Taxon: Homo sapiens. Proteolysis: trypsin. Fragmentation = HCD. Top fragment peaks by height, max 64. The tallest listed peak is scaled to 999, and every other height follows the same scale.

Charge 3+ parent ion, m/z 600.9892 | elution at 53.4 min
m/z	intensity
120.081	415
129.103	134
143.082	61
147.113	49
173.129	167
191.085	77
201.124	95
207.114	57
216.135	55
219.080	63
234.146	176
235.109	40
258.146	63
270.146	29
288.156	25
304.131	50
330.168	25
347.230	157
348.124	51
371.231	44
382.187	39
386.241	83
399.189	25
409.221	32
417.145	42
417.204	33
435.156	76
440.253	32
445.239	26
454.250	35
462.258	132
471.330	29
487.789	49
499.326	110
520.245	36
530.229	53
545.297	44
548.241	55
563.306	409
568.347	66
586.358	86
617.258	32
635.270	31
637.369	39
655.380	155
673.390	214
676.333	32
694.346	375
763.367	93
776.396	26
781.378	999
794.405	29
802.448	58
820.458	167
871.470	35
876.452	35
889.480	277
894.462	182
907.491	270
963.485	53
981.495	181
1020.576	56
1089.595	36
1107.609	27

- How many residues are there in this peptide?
  17 residues.

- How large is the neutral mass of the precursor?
  1799.946 Da, where the mass equals 3 times (m/z − 1.00728).

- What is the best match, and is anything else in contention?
  - KSGLLSSFSLSMTDLSK | 99%

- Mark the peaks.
  m/z 147.113: y1+
m/z 234.146: y2+
m/z 347.230: y3+
m/z 462.258: y4+
m/z 563.306: y5+
m/z 694.346: y6+
m/z 781.378: y7+
m/z 894.462: y8+
m/z 981.495: y9+
m/z 216.135: b2+
m/z 386.241: b4+
m/z 499.326: b5+
m/z 586.358: b6+
m/z 673.390: b7+
m/z 820.458: b8+
m/z 907.491: b9+
m/z 454.250: b9++
m/z 1020.576: b10+
m/z 1107.609: b11+
m/z 129.103: y1-H2O+
m/z 545.297: y5-H2O+
m/z 676.333: y6-H2O+
m/z 763.367: y7-H2O+
m/z 382.187: y7-H2O++
m/z 876.452: y8-H2O+
m/z 963.485: y9-H2O+
m/z 568.347: b6-H2O+
m/z 655.380: b7-H2O+
m/z 802.448: b8-H2O+
m/z 889.480: b9-H2O+
m/z 1089.595: b11-H2O+
m/z 471.330: a5+
m/z 173.129: int(LS-CO)
m/z 191.085: int(SM-CO)
m/z 201.124: int(LS)
m/z 207.114: int(SF-CO)
m/z 219.080: int(SM)
m/z 235.109: int(SF)
m/z 258.146: int(SGL)
m/z 270.146: int(LSS-H2O)
m/z 288.156: int(LSS)
m/z 330.168: int(TDL)
m/z 348.124: int(MTD)
m/z 371.231: int(SGLL)
m/z 435.156: int(SMTD)
m/z 120.081: immonium F